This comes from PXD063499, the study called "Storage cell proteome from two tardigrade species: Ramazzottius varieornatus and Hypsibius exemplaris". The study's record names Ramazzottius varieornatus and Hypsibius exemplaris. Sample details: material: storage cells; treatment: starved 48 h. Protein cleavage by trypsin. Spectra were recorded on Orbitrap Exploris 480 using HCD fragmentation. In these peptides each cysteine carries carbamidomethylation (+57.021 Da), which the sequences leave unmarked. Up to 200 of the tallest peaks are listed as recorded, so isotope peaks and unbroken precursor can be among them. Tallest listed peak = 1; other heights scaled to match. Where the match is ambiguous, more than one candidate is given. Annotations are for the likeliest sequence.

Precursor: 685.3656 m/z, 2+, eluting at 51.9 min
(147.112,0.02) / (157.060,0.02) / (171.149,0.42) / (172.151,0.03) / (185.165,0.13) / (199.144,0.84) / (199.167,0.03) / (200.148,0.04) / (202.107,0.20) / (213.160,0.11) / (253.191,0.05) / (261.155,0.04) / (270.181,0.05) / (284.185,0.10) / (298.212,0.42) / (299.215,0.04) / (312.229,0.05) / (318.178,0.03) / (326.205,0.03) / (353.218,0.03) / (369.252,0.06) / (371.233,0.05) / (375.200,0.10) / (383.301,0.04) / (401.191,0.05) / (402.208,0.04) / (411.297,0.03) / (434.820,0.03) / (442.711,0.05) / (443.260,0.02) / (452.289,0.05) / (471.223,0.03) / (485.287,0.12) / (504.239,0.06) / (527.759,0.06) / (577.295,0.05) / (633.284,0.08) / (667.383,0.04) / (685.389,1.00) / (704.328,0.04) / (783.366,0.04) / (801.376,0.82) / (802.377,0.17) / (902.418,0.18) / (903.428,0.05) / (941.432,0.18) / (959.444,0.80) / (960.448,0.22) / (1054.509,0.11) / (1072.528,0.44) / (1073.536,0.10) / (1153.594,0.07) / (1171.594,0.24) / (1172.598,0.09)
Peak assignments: 147.112 y(1)+ +K | 261.155 y(3)+ +GG | 318.178 y(4)+ +G | 375.200 y(5)+ +G | 504.239 y(6)+ +E | 633.284 y(7)+ +E | 704.328 y(8)+ +A | 801.376 y(9)+ +P | 401.191 y(9)++ | 902.418 y(10)+ +T | 959.444 y(11)+ +G | 1072.528 y(12)+ +L | 1171.594 y(13)+ +V | 199.144 b(2)+ +VV | 298.212 b(3)+ +V | 411.297 b(4)+ +L | 783.366 y(9)-H2O+ | 442.711 y(10)-H2O++ | 941.432 y(11)-H2O+ | 471.223 y(11)-H2O++ | 1054.509 y(12)-H2O+ | 527.759 y(12)-H2O++ | 1153.594 y(13)-H2O+ | 577.295 y(13)-H2O++ | 171.149 a(2)+ | 383.301 a(4)+ | 185.165 internal VL-CO | 213.160 internal VL | 270.181 internal VLG | 312.229 internal VVL | 369.252 internal VVLG | 172.151 a(2)+ M+1 | 200.148 b(2)+ M+1 | 299.215 b(3)+ M+1 | 802.377 y(9)+ M+1 | 903.428 y(10)+ M+1 | 960.448 y(11)+ M+1 | 1073.536 y(12)+ M+1 | 1172.598 y(13)+ M+1
Call: VVVLGTPAEEGGGGK
Assignment confidence: probable
Elemental formula: C59H100N16O21; Precursor error: -6.0 ppm; Share of listed intensity explained: 78%; Neutral mass: 1368.717 Da; Order not shown by the fragments: none